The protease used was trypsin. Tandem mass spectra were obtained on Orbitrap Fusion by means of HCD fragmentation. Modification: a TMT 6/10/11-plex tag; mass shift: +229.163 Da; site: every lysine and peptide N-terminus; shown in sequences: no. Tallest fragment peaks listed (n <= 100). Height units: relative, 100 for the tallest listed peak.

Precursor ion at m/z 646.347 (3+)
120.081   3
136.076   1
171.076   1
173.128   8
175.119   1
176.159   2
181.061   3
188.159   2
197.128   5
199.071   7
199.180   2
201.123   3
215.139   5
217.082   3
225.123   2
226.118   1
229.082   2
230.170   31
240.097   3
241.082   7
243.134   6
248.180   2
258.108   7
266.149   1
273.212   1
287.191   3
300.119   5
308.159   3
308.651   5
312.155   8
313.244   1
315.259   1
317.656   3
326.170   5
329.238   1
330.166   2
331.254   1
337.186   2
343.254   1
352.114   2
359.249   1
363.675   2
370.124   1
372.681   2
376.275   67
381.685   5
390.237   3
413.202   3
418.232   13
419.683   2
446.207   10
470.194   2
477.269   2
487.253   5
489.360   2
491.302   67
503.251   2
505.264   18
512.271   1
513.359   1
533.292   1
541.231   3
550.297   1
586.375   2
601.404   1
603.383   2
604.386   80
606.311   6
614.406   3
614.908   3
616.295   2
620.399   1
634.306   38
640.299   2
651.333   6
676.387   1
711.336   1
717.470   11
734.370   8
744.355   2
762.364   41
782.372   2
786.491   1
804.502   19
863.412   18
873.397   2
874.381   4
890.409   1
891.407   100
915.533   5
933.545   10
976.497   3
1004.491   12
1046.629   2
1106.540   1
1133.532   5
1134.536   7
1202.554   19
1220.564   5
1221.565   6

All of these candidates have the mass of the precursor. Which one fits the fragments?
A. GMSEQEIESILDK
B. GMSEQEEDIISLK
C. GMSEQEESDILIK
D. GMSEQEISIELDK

Answer: A

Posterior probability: 99%
What each peak is: 173.13 [internal SI-CO]; 199.07 [internal SE-H2O]; 201.12 [internal SI]; 215.14 [internal EI-CO]; 217.08 [internal SE]; 225.12 [internal EI-H2O]; 230.17 [cleaved tag]; 240.10 [internal EQ-H2O]; 243.13 [internal EI]; 258.11 [internal EQ]; 287.19 [b1]; 312.16 [internal IES-H2O]; 330.17 [internal IES]; 359.25 [y1-NH3]; 376.28 [y1]; 390.24 [a2]; 418.23 [b2]; 477.27 [a3]; 487.25 [b3-H2O]; 491.30 [y2]; 505.26 [b3]; 586.38 [y3-H2O]; 604.39 [y3]; 606.31 [a4]; 616.30 [b4-H2O]; 634.31 [b4]; 717.47 [y4]; 734.37 [a5]; 744.36 [b5-H2O]; 762.36 [b5]; 786.49 [y5-H2O]; 804.50 [y5]; 863.41 [a6]; 873.40 [b6-H2O]; 874.38 [b6-NH3]; 891.41 [b6]; 915.53 [y6-H2O]; 933.55 [y6]; 976.50 [a7]; 1004.49 [b7]; 1046.63 [y7]; 1133.53 [b8]; 1134.54 [b8 isotope]; 1202.55 [b9-H2O]; 1220.56 [b9]; 1221.57 [b9 isotope]